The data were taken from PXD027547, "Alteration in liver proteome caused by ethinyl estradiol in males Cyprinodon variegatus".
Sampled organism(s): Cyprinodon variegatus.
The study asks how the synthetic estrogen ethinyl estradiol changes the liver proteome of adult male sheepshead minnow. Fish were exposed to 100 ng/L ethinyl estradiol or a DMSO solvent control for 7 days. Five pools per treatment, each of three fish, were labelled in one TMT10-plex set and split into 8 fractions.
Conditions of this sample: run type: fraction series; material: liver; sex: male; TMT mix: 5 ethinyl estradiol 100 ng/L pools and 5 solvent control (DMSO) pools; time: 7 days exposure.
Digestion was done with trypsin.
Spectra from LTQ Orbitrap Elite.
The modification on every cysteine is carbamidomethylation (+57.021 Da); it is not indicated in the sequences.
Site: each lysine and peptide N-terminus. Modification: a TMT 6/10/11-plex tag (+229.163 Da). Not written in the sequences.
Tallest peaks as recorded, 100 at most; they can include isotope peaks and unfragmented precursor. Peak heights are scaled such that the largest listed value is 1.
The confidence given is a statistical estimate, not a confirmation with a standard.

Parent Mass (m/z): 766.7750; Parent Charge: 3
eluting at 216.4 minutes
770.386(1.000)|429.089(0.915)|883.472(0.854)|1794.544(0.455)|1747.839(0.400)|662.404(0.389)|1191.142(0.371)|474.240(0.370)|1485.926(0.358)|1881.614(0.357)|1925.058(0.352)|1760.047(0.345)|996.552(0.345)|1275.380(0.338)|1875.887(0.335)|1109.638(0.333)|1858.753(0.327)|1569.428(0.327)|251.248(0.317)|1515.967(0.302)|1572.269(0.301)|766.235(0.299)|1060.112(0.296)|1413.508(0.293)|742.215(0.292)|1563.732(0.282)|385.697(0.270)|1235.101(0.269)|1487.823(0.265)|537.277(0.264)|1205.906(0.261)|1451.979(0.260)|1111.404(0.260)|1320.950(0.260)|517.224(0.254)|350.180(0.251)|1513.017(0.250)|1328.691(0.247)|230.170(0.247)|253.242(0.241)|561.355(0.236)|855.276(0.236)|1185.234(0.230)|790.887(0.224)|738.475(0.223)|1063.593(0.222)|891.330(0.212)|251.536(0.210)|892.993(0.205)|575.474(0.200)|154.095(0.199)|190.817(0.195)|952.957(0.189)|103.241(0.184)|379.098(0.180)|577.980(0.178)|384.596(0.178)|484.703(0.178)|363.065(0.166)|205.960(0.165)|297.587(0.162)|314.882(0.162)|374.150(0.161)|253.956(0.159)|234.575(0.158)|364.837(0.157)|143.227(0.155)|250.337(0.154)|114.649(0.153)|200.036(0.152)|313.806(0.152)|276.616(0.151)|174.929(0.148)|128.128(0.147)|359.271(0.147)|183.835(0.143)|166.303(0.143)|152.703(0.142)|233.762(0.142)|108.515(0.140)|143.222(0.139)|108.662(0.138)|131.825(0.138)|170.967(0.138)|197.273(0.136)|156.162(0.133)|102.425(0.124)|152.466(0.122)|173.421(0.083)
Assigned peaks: 770.386 = b(5), 883.472 = b(6), 662.404 = y(4), 474.240 = b(2), 996.552 = b(7), 1109.638 = b(8), 230.170 = intact tag, 561.355 = y(3), 128.128 = tag reporter
Candidate sequences: {"EDPQAIIIWDILTGQK": 0.90}
PTMs: only the fixed ones | Chemical formula: C100[13C]8H174N22[15N]2O30 | Calculated monoisotopic mass: 2297.3037 Da | Bonds covered: 7 of 15 | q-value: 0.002 | Protein: Eukaryotic translation initiation factor 3 subunit B (EIF3B, A0A3Q2FXZ0) | Organism: Cyprinodon variegatus